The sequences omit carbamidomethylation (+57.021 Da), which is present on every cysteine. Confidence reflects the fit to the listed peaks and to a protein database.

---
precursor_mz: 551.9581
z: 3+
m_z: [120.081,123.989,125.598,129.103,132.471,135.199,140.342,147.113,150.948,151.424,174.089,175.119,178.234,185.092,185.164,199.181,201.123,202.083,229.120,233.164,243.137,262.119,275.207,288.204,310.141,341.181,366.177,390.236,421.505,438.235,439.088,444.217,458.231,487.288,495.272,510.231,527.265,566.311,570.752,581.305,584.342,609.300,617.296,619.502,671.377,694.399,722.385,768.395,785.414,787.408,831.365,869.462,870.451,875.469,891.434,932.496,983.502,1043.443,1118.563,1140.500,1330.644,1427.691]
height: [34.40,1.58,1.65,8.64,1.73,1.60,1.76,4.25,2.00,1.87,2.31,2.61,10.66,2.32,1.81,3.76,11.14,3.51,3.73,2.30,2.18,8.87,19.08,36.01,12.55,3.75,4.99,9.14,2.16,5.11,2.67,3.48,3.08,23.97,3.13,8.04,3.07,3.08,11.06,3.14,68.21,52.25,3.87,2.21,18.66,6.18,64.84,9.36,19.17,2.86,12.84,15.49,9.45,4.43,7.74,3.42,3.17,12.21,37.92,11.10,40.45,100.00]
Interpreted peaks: 584.34 [y5]; 722.39 [b7]; 609.30 [b6]; 120.08 [imm(F)]; 487.29 [y4]; 785.41 [y7]; 275.21 [y2]; 671.38 [y6]; 869.46 [b8]; 310.14 [PPN(+0.98) internal]; 201.12 [a2]; 768.40 [y7-NH3]; 390.24 [y3]; 262.12 [FN internal]; 129.10 [y1-H2O]; 510.23 [b5]; 438.24 [PPN(+0.98)K internal]; 366.18 [b3]; 147.11 [y1]; 341.18 [PN(+0.98)K internal]; 229.12 [b2]; 202.08 [NS internal]; 932.50 [y8]; 983.50 [b9]; 581.31 [a6]; 458.23 [y8-NH3^2+]; 185.09 [SP internal]; 174.09 [NS-CO internal]
Possible sequences:
#1 DLHSGVLFNSPPN(+0.98)KK - 85%
PTMs: deamidation on N13
Monoisotopic mass: 1652.8522 Da
Intensity explained: 55%
Cleavages seen: 12 of 14
Protein: Inositol-3-phosphate synthase (LOC113499177, A0A7E5W552)
Residues: 1522-1536
Taxon: Trichoplusia ni
Measured neutral mass: 1652.852 Da
Residues the ladder does not order: D1-L2, S4-G5

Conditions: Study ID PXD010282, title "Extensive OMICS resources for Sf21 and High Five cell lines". Species in the dataset: Spodoptera frugiperda and Trichoplusia ni. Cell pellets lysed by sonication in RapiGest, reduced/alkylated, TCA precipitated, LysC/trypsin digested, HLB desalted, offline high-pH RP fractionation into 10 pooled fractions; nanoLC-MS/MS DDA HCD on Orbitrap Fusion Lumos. Experimental condition: strain: High Five; material: cells; extract: tryptic peptides, high pH reversed-phase prefractionated; method: MaxQuant Andromeda peak list, HCD FTMS. Digestion of the proteins employed trypsin. The software merged each recognised isotope cluster into one peak at charge 1.